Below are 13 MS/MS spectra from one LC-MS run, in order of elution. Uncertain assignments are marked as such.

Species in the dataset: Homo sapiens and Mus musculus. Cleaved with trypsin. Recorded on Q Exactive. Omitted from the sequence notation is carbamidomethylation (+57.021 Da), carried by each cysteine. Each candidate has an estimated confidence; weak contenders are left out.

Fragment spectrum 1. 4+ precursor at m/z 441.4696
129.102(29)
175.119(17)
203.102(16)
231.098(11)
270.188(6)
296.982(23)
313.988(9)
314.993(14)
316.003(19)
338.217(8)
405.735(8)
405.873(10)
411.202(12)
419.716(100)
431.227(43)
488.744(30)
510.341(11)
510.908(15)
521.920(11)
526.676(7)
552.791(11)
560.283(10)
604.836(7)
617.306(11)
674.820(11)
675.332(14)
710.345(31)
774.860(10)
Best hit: ITEADEKN(deam)DRTSLNR, 90%; alternatively ITEADEKNDRTSLN(deam)R, 5%
The site of the modification is ambiguous.
Modifications: deamidation on N8 | Chemical formula: C70H119N23O30 | Calculated mass: 1761.8493 Da | Precursor error: -0.0 ppm | Species: Homo sapiens
Matched peaks (first sequence):
m/z 431.227: y7++
m/z 710.345: y12++
m/z 488.744: y8++
m/z 175.119: y1
m/z 617.306: y10++
m/z 674.820: y11++
m/z 552.791: y9++
m/z 774.860: y13++

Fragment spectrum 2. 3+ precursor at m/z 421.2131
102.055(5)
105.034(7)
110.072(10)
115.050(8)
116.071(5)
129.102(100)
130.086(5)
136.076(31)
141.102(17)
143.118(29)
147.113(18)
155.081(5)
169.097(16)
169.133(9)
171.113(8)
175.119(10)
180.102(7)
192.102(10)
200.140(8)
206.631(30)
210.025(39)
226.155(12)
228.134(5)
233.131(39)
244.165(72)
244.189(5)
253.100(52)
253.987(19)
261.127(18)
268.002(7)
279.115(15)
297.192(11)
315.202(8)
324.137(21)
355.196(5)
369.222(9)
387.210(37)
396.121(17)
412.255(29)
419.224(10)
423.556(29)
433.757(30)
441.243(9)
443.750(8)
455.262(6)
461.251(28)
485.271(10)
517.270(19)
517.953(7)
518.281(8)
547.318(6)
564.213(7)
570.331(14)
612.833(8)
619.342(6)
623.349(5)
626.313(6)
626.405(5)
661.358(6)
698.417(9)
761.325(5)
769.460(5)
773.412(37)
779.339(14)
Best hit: M(ox)PEPAKSAPAPK + a sodium ion in place of a proton (+21.982 Da) (site open), 90%
Matched peaks:
m/z 129.102: y1-H2O
m/z 244.165: y2
m/z 206.631: y4++
m/z 433.757: y9++
m/z 412.255: y4
m/z 147.113: y1
m/z 396.121: b3
m/z 570.331: y6
m/z 779.339: b7
m/z 226.155: y2-H2O
m/z 297.192: y3-H2O
m/z 698.417: y7
m/z 315.202: y3
m/z 564.213: b5
m/z 455.262: PAKSA internal
m/z 130.086: y1-NH3
m/z 769.460: y8
m/z 761.325: b7-H2O

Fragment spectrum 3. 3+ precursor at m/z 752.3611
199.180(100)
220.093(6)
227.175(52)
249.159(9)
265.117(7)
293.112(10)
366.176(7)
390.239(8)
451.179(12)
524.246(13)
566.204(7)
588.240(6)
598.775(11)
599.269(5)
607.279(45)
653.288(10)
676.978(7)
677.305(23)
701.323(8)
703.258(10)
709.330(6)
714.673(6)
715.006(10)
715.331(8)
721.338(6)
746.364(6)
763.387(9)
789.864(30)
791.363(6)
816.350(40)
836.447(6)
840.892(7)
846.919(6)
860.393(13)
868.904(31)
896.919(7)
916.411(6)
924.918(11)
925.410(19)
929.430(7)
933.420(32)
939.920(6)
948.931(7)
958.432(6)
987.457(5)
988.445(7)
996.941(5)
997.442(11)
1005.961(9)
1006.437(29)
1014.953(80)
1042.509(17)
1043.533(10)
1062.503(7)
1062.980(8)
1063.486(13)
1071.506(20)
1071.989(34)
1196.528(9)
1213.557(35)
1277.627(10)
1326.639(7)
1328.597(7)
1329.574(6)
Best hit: ILYEGTHLDPERKHN(deam)GSSSN, 95%
Modifications: deamidation on N15 | Chemical formula: C95H147N29O35 | Calculated mass: 2254.0614 Da | Precursor error: +0.0 ppm | Species: Homo sapiens
Matched peaks:
m/z 199.180: a2
m/z 1014.953: y18++
m/z 227.175: b2
m/z 607.279: y11++
m/z 1213.557: y11
m/z 933.420: y17++
m/z 868.904: y16++
m/z 789.864: y14++
m/z 1006.437: y18-NH3++
m/z 1071.506: y19++
m/z 1042.509: b9
m/z 860.393: y16-NH3++
m/z 1063.486: y19-NH3++ M+1
m/z 451.179: y5
m/z 924.918: y17-NH3++
m/z 598.775: y11-NH3++
m/z 703.258: y7
m/z 293.112: YE internal
m/z 763.387: PERKHN(deam) internal
m/z 1196.528: y11-NH3
m/z 1005.961: y18-H2O++
m/z 1062.980: y19-NH3++
m/z 390.239: b3
m/z 566.204: y6
m/z 366.176: HLD internal
m/z 1328.597: y12
m/z 1062.503: y19-H2O++
m/z 265.117: YE-CO internal
m/z 220.093: y2
m/z 721.338: y13++
m/z 746.364: p-H2O+++
m/z 987.457: y9

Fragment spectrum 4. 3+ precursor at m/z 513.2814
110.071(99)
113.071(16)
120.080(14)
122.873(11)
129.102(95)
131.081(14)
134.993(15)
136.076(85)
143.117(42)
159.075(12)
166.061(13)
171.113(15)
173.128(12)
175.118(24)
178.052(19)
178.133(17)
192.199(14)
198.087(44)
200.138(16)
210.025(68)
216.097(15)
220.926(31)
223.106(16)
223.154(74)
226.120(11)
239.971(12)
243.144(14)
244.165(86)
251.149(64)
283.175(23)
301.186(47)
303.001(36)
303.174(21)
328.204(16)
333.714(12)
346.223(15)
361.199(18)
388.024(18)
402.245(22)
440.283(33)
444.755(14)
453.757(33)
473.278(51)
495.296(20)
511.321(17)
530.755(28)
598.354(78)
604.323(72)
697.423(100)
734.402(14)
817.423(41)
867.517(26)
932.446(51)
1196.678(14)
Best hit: HILNKN(deam)GGVMAVGAR, 90%
Modifications: deamidation on N6 | Chemical formula: C65H112N22O19S | Calculated mass: 1536.8195 Da | Precursor error: +1.9 ppm | Species: Homo sapiens
Matched peaks:
m/z 110.071: imm. H
m/z 223.154: a2
m/z 604.323: y6
m/z 251.149: b2
m/z 473.278: y5
m/z 932.446: y10
m/z 817.423: y9
m/z 175.118: y1
m/z 402.245: y4
m/z 303.174: y3
m/z 361.199: b6++
m/z 346.223: b3-H2O

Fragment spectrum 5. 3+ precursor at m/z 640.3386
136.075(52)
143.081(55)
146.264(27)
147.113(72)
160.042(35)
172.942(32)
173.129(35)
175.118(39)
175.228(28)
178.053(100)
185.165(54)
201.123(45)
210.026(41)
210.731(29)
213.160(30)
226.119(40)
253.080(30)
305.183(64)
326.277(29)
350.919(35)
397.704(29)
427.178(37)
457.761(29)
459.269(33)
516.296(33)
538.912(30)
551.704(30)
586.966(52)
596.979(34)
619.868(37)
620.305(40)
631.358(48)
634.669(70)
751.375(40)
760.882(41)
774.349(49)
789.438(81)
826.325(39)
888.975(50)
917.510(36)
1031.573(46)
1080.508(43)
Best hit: AAEKNMEINKEELLGTK via the M+1 peak, 90%
Modifications: none | Chemical formula: C81H140N22O29S | Calculated mass: 1916.9877 Da | Species: Homo sapiens
Matched peaks:
m/z 789.438: y7
m/z 147.113: y1
m/z 305.183: y3
m/z 143.081: b2
m/z 774.349: b7
m/z 1031.573: y9
m/z 201.123: y4-NH3++
m/z 751.375: y13-NH3++
m/z 516.296: y9++
m/z 459.269: y8++

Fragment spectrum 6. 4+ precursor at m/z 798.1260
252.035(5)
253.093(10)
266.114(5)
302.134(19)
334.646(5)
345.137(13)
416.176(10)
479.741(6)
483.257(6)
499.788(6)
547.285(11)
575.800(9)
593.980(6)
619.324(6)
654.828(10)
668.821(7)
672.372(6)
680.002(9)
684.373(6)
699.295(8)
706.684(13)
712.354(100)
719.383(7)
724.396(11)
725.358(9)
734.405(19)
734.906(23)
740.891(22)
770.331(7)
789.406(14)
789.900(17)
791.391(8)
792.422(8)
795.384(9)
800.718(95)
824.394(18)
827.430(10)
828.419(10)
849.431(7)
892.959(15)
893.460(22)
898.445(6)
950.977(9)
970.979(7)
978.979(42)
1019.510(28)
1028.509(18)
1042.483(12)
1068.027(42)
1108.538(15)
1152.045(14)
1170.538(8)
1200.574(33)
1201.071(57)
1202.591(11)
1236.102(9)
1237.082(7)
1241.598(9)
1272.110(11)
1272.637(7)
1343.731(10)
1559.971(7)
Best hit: SQEATEAAPSCVGDMADTPRDAGLKQAPASR via the M+2 peak, 90%
Modifications: only the fixed ones | Chemical formula: C128H211N41O50S2 | Calculated mass: 3186.4670 Da | Species: Homo sapiens
Matched peaks:
m/z 800.718: y23+++
m/z 1201.071: y23++ M+1
m/z 978.979: y19++
m/z 1200.574: y23++
m/z 1019.510: y20-H2O++
m/z 734.906: y14++ M+1
m/z 893.460: y17++ M+1
m/z 302.134: EAT internal
m/z 734.405: y14++
m/z 1028.509: y20++
m/z 824.394: y24+++
m/z 1108.538: y21++
m/z 892.959: y17++
m/z 1152.045: y22++
m/z 345.137: b3
m/z 827.430: y16++
m/z 416.176: b4
m/z 1236.102: y24++
m/z 699.295: b7-H2O
m/z 770.331: b8-H2O
m/z 499.788: y10++

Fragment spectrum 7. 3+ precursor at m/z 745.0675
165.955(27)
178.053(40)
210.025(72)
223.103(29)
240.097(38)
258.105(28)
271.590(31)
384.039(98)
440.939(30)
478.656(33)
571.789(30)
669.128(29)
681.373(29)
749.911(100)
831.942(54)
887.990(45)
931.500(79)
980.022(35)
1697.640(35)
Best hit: EQLAKLM(ox)ATLRNTNPNFVR via the M+1 peak, 60%
Matched peaks:
m/z 931.500: y16++
m/z 831.942: y14++
m/z 240.097: b2-H2O
m/z 980.022: b17++
m/z 258.105: b2

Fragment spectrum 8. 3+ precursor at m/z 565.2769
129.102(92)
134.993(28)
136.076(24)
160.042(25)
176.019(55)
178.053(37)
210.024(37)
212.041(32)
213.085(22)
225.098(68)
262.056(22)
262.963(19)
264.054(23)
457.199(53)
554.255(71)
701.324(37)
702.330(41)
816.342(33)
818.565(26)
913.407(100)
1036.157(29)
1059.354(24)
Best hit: SHTDIKVPDFSEYR, 90%
Modifications: none | Chemical formula: C75H112N20O25 | Calculated mass: 1692.8107 Da | Precursor error: -1.1 ppm | Peptide ends: one end was not made by the enzyme
Matched peaks:
m/z 913.407: y7
m/z 554.255: b5
m/z 225.098: b2
m/z 457.199: y7++
m/z 701.324: y5
m/z 816.342: y6
m/z 136.076: imm. Y
m/z 213.085: PD internal

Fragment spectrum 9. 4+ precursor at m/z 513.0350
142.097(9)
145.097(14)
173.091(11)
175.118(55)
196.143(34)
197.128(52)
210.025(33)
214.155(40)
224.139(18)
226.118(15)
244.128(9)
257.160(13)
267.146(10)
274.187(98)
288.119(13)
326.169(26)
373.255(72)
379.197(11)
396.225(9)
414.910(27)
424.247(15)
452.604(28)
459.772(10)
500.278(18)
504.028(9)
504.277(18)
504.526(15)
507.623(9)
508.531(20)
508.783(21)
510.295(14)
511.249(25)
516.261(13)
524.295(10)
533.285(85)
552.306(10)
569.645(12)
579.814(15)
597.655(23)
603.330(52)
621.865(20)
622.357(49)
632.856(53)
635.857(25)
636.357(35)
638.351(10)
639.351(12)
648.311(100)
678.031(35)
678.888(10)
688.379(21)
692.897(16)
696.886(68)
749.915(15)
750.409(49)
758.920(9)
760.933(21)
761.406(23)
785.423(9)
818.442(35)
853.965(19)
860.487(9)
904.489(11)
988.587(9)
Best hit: QITADKQYK(me3)GIIDCVVR, 85%
Modifications: trimethylation on K9 | Chemical formula: C90H153N25O27S | Calculated mass: 2048.1088 Da | Precursor error: +1.0 ppm
Matched peaks:
m/z 648.311: y5
m/z 274.187: y2
m/z 533.285: y4
m/z 373.255: y3
m/z 696.886: y11++
m/z 175.118: y1
m/z 632.856: y10++
m/z 603.330: y15+++
m/z 750.409: b13-NH3++
m/z 214.155: a2
m/z 818.442: y13++
m/z 636.357: b11-NH3++
m/z 326.169: b3-NH3
m/z 511.249: b5-H2O
m/z 635.857: b11-H2O++
m/z 688.379: y11-NH3++
m/z 508.783: p-H2O++++ M+1
m/z 760.933: y12++
m/z 508.531: p-H2O++++
m/z 853.965: y14++
m/z 224.139: b2-H2O
m/z 692.897: b12-NH3++
m/z 579.814: b10-NH3++
m/z 749.915: b13-H2O++
m/z 145.097: TA-CO internal
m/z 516.261: y4-NH3
m/z 257.160: y2-NH3
m/z 288.119: TAD internal
m/z 569.645: y14+++
m/z 173.091: TA internal
m/z 904.489: y15++
m/z 267.146: y4++
m/z 507.623: y12+++
m/z 396.225: b4-H2O
m/z 758.920: b13++
m/z 244.128: DK internal

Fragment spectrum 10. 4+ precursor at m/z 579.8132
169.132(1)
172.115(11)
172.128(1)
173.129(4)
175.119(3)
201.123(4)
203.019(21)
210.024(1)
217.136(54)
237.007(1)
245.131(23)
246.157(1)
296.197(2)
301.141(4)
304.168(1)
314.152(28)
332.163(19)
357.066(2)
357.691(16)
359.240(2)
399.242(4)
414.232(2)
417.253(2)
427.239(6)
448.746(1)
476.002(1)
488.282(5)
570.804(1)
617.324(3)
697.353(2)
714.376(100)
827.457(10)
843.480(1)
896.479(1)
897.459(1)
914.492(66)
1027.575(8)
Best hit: DTLDNDIM(ox)LIKLSSPAVINAR via the M+1 peak, 80%
Matched peaks:
m/z 914.492: y9
m/z 827.457: y8
m/z 1027.575: y10
m/z 175.119: y1
m/z 414.232: y8++
m/z 896.479: y9-H2O
m/z 246.157: y2
m/z 897.459: y9-NH3
m/z 448.746: y9-H2O++

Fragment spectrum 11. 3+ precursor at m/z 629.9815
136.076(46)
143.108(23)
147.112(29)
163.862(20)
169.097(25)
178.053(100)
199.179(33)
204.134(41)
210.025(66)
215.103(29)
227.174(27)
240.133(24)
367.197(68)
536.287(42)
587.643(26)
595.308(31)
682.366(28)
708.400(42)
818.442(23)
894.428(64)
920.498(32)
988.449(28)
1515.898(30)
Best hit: VDEMRGYAEKLIDYGK via the M+1 peak, 90%
Modifications: none | Chemical formula: C83H131N21O27S | Calculated mass: 1885.9244 Da | Species: Homo sapiens
Matched peaks:
m/z 367.197: y3
m/z 894.428: y15++
m/z 136.076: imm. Y
m/z 708.400: y6
m/z 204.134: y2
m/z 595.308: y5
m/z 215.103: b2
m/z 147.112: y1

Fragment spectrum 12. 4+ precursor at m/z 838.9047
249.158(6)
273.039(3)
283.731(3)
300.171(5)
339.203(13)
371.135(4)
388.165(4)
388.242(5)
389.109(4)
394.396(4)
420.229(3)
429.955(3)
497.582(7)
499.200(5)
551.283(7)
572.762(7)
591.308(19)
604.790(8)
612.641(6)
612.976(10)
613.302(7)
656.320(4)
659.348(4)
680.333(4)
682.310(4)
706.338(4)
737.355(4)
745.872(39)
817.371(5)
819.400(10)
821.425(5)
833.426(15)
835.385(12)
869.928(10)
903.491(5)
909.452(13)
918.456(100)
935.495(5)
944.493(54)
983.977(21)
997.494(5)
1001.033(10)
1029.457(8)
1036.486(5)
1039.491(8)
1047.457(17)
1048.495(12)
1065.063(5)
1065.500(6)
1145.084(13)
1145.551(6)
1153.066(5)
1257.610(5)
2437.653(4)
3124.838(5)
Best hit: YLGDASVEPDPLQMPTFPPDYGFPERKER via the M+1 peak, 85%
Modifications: none | Chemical formula: C152H223N37O47S | Calculated mass: 3350.5918 Da | Species: Homo sapiens
Matched peaks:
m/z 918.456: y15++
m/z 944.493: y7-NH3
m/z 745.872: y12++
m/z 983.977: y16++
m/z 591.308: y9++
m/z 1047.457: b10
m/z 339.203: PLQ internal
m/z 909.452: y15-H2O++
m/z 835.385: b8
m/z 819.400: y13++
m/z 869.928: y14++
m/z 612.976: y15+++ M+1
m/z 1039.491: y17-NH3++
m/z 1029.457: b10-H2O
m/z 497.582: y12+++
m/z 551.283: PDPLQ internal
m/z 612.641: y15+++
m/z 249.158: a2
m/z 1153.066: y19++
m/z 1257.610: b12
m/z 817.371: b8-H2O
m/z 656.320: y16+++
m/z 737.355: y12-NH3++
m/z 706.338: b7

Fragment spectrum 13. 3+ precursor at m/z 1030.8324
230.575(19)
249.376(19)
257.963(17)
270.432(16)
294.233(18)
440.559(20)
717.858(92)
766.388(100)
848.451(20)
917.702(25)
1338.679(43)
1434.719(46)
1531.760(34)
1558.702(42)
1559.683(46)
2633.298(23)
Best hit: SASAPQEKLSSEVEDPPPYLMMDELLGR via the M+1 peak, 60%
Matched peaks:
m/z 766.388: y13++
m/z 717.858: y12++
m/z 1434.719: y12
m/z 1558.702: b15
m/z 1531.760: y13